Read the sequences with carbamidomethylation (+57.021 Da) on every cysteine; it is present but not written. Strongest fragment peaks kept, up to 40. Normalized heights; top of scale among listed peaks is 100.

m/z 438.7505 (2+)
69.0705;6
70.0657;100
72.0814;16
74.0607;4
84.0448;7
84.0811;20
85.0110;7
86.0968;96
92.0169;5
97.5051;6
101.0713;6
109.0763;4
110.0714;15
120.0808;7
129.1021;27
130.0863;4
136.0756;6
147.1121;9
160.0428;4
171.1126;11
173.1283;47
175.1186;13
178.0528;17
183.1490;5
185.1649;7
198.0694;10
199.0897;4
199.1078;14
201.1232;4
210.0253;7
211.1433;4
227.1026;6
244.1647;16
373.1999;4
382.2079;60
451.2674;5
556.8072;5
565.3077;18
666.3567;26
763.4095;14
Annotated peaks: {"175.1186": "y1 +R", "451.2674": "y3 +YL", "565.3077": "y4 +N", "666.3567": "y5 +T", "763.4095": "y6 +P", "382.2079": "y6²⁺", "211.1433": "b2 +IP", "373.1999": "y6-H2O²⁺", "183.1490": "a2", "171.1126": "int. PT-CO", "199.1078": "int. PT", "70.0657": "imm. P", "74.0607": "imm. T", "86.0968": "imm. L/I", "136.0756": "imm. Y"}
Proposed sequence: IPTNYLR (almost certain, 99%)
Elemental formula: C40H65N11O11; Calculated mass: 875.4865 Da; Precursor error: -0.1 ppm; Backbone bonds with an ion: 5 of 6; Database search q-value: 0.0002; Stretches of unproven order: Y5-L6

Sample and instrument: The study's record names Homo sapiens and Mus musculus. Enzyme: trypsin. Source instrument: Q Exactive.